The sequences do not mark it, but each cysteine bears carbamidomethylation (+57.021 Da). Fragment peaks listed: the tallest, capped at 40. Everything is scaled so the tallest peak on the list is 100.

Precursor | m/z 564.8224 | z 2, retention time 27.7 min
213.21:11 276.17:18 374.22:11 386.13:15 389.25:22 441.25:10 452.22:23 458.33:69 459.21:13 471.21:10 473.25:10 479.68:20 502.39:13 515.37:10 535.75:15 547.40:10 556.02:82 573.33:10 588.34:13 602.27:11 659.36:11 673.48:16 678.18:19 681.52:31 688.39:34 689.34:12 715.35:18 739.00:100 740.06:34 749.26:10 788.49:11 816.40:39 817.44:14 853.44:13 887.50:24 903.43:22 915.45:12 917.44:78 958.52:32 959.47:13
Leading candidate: VAAAQDALITR
Chance of being right: 99%
Competing matches: none found
Mods: none
Calculated mass: 1127.6299 Da
Error: +0.3 ppm
Bond coverage: 9 of 10
Protein match: PPM-type phosphatase domain-containing protein (CHLRE_03g201400v5, A0A2K3DZC7)
Position in protein: 463-473
Peak annotations: 556.02 [precursor-H2O++], 816.40 [y7+], 688.39 [y6+], 958.52 [y9+], 887.50 [y8+], 389.25 [y3+], 479.68 [y9++], 276.17 [y2+], 817.44 [y7+ isotope], 853.44 [b9+], 502.39 [y4+], 959.47 [y9+ isotope], 689.34 [y6+ isotope], 515.37 [y10++], 441.25 [b5+], 573.33 [y5+]

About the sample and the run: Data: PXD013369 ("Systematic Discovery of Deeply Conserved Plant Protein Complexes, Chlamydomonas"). The sample comes from Chlamydomonas reinhardtii. Digested with trypsin. Fragmentation | CID. Low-resolution MS/MS; allow 0.5 m/z on fragment masses.